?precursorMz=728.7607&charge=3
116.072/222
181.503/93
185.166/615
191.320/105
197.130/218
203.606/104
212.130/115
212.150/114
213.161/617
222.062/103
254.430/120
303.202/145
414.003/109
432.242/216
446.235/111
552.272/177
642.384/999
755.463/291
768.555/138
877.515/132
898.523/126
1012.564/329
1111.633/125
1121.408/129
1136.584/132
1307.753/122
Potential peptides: {"LVIYGFLAPVVNE(+14.02)LPIEGVK": "40%", "none of these": "60%"}
Observed mass: 2183.260 Da
Peak identities: {"a2": 185.166, "PV internal": 197.130, "b2": 213.161, "y3": 303.202, "y4": 432.242, "y6": 642.384, "y7": 755.463, "b8": 877.515, "y8": 898.523, "y9": 1012.564, "y10": 1111.633, "y12": 1307.753}

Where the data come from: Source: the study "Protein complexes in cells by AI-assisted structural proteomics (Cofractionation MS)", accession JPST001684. The sample material stems from Bacillus subtilis subsp. subtilis str. 168. Proteolysis was carried out with trypsin. The data come from Q Exactive.